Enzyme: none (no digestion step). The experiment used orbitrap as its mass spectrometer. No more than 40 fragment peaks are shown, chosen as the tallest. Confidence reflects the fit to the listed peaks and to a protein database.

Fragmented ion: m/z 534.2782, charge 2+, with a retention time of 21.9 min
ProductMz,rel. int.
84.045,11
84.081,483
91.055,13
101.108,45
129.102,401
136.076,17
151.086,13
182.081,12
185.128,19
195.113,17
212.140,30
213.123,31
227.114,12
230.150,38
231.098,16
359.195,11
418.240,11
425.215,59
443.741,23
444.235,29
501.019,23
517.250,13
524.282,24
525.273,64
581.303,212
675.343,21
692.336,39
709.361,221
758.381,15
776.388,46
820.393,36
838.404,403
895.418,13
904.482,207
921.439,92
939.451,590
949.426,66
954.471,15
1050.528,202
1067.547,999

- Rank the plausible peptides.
  KTEQGVSRY (very strong)

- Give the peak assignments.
  y1+ at 182.08; y3+ at 425.22; y4+ at 524.28; y5+ at 581.30; y6+ at 709.36; y7+ at 838.40; y8+ at 939.45; b2+ at 230.15; b3+ at 359.20; b8++ at 443.74; y6-NH3+ at 692.34; y7-H2O+ at 820.39; y8-H2O+ at 921.44; b2-H2O+ at 212.14; b2-NH3+ at 213.12; a1+ at 101.11; precursor-H2O++ at 525.27; precursor+ at 1067.55; TE internal at 231.10; imm. E-H2O at 84.05; imm. K-NH3 at 84.08; imm. Y at 136.08

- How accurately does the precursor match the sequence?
  The mass error is +1.1 ppm, as the calculated m/z is 534.2776.

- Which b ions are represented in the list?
  b2, b3 and b8.

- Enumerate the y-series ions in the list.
  y1, y3, y4, y5, y6, y7 and y8.

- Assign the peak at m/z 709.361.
  m/z 709.361 is identified as y6+, representing the last 6 residues (QGVSRY), charge 1+.